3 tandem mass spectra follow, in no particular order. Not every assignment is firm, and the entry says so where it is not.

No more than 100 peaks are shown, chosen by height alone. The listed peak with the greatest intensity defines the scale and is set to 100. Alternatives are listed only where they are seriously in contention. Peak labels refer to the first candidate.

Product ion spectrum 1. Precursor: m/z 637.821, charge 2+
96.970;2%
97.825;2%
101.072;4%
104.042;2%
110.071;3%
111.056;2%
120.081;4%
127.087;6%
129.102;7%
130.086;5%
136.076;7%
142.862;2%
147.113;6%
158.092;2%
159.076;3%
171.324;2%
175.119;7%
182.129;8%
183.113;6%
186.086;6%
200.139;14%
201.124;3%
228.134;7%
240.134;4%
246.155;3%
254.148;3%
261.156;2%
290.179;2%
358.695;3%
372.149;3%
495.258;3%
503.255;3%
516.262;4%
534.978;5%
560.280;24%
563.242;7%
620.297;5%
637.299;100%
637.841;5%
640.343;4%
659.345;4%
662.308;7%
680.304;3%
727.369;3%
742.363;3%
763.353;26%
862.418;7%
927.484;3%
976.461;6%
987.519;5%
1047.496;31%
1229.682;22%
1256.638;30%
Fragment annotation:
a1 101.072
y1-NH3 158.092
y1 175.119
a2 200.139
b2 228.134
b5-NH3 495.258
y4 563.242
y5 662.308
y6 763.353
y7 862.418
y8 976.461
y9 1047.496
Ranking:
* QVANVTVE[Carbamidomethyl]DSR	tentative, 40%
* QVANVTVED[Carbamidomethyl]SR	doubtful, 30%
Localization is not certain.

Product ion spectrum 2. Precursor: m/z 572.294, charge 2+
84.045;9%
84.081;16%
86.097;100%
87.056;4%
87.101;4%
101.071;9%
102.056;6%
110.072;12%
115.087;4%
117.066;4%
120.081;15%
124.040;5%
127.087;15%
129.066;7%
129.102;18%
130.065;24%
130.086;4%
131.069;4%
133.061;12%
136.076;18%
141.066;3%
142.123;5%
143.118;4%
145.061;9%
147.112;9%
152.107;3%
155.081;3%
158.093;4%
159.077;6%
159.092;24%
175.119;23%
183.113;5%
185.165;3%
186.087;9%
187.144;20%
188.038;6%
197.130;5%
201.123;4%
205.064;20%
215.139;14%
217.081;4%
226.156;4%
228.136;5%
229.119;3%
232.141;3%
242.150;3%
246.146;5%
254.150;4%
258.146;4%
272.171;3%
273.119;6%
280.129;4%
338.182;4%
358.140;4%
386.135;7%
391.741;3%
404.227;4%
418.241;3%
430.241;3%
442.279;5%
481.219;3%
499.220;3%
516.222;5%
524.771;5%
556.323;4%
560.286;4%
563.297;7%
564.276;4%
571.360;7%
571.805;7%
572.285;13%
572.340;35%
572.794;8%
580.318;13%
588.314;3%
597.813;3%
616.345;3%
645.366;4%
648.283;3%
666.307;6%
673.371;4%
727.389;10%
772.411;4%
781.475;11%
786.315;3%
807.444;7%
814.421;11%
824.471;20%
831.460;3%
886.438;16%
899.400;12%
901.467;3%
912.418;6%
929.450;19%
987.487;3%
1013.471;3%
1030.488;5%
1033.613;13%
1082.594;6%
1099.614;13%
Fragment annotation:
imm L/I 86.097
imm L/I isotope 87.101
imm F 120.081
imm Y 136.076
y1-NH3 158.093
y1 175.119
a2 187.144
b2-H2O 197.130
b2 215.139
y2 338.182
y4 580.318
y5 727.389
y6 814.421
y7-NH3 912.418
y7 929.450
y8-NH3 1013.471
y8 1030.488
Ranking:
* LTDSFAK[Carbamyl]YR	fairly confident, 90%
Mods: carbamylation on K7
Bond coverage: 7 of 8

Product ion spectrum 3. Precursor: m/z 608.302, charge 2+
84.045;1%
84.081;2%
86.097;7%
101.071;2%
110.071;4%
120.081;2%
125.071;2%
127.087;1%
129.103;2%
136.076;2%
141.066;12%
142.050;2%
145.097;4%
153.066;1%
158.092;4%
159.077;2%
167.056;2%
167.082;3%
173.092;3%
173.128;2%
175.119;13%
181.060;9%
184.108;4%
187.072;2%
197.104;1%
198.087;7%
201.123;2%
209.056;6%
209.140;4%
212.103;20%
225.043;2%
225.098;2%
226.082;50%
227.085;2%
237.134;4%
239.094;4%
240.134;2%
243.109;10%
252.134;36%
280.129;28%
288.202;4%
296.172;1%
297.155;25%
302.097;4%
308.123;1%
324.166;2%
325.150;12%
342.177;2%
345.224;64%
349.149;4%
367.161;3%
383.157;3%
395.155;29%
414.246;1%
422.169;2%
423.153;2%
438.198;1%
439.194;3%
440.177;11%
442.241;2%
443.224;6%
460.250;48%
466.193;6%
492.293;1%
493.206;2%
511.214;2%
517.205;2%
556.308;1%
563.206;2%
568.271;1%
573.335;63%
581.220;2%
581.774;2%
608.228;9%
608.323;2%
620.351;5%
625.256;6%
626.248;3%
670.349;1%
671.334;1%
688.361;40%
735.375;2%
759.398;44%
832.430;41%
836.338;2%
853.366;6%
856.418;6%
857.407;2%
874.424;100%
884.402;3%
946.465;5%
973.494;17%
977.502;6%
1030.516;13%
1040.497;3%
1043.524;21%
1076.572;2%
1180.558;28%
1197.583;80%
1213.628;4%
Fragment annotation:
imm Q-NH3 84.045
imm L/I 86.097
imm Q 101.071
imm F 120.081
a2 145.097
y1-NH3 158.092
b2 173.092
y1 175.119
b3-H2O 252.134
y2 288.202
b4-NH3 367.161
y4 492.293
y5 620.351
y6 735.375
y7 832.430
y8 946.465
y9 1043.524
Ranking:
* TAPNPDQGFLR	fairly confident, 90%
Mods: none
Bond coverage: 8 of 10

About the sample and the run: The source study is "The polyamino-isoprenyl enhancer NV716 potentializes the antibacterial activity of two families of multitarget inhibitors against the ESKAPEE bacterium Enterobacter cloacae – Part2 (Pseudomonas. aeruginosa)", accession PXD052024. Origin (species): Pseudomonas aeruginosa BWHPSA046. Target proteins of the cyclophostin/cyclipostin analog inhibitor probe CyC32yne were captured from a total lysate of Pseudomonas aeruginosa PAO1 by click-chemistry activity-based protein profiling. Probe-treated lysate was compared with a DMSO control lysate by label-free proteomics. Lysate (1 mg/mL) incubated with CyC32yne 200 µM or DMSO overnight; click reaction with desthiobiotin-PEG3-azide; acetone precipitation; streptavidin enrichment; in-gel trypsin digestion; nanoLC-MS/MS on Q Exactive Plus (HCD). The digesting enzyme was trypsin. Tandem mass spectra were obtained on Q Exactive Plus. Peaks come from MaxQuant's processed lists, in which most multiply charged fragments are given as 1+.